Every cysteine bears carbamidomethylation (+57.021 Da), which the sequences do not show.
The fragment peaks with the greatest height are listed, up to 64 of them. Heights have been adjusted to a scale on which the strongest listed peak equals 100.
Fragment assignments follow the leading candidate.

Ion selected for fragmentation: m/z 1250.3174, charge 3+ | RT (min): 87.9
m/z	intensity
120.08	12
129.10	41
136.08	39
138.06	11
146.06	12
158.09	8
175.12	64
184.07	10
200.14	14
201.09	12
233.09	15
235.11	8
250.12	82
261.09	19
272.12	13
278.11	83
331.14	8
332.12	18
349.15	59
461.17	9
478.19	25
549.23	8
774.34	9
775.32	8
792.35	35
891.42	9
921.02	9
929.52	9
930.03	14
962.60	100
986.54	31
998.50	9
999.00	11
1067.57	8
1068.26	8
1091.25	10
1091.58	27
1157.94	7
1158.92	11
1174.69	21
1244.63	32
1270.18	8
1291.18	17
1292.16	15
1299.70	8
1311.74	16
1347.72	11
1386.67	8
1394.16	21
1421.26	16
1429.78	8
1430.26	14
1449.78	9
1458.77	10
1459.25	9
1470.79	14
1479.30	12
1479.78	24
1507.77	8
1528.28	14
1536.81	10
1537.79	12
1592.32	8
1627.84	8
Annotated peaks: y_1 +R at 175.12; y_8 at 962.60; y_10 +PD at 1174.69; y_11 +H at 1311.74; y_15^2+ at 929.52; y_21^2+ at 1299.70; y_23^2+ +FL at 1429.78; y_24^2+ +V at 1479.30; y_25^2+ +D at 1536.81; y_29^3+ at 1157.94; b_2 +NY at 278.11; b_3 +A at 349.15; b_4 +E at 478.19; b_5 +A at 549.23; b_7 +KD at 792.35; b_8 +V at 891.42; b_23^2+ at 1394.16; y_1-NH3 at 158.09; y_15-NH3^2+ at 921.02; y_21-NH3^2+ at 1291.18; y_22-NH3^2+ at 1347.72; y_23-NH3^2+ at 1421.26; y_24-NH3^2+ at 1470.79; y_25-NH3^2+ at 1528.28; b_2-NH3 at 261.09; b_3-H2O at 331.14; b_3-NH3 at 332.12; b_4-NH3 at 461.17; b_7-H2O at 774.34; b_7-NH3 at 775.32; a_2 at 250.12; parent-NH3^3+ at 1244.63; int. AK at 200.14; int. AE at 201.09; int. YA at 235.11; int. AEA at 272.12; imm F at 120.08; imm Y at 136.08; y_15^2+ 13C at 930.03
Assignment: NYAEAKDVFLGMFLYEYARRHPDYSVVLLLR
Reliability: 90%
Not ruled out: none found
Monoisotopic mass: 3747.9236 Da
Protein: Albumin (ALB, P02768)
Protein positions: 342-372
Observed mass: 3747.930 Da

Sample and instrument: Source species: Homo sapiens. Sample details: material: peripheral blood mononuclear cell culture supernatant; treatment: untreated control; extract: secreted proteins; method: Q Exactive shotgun proteomics. Digestion of the proteins employed trypsin. Fragmented by HCD.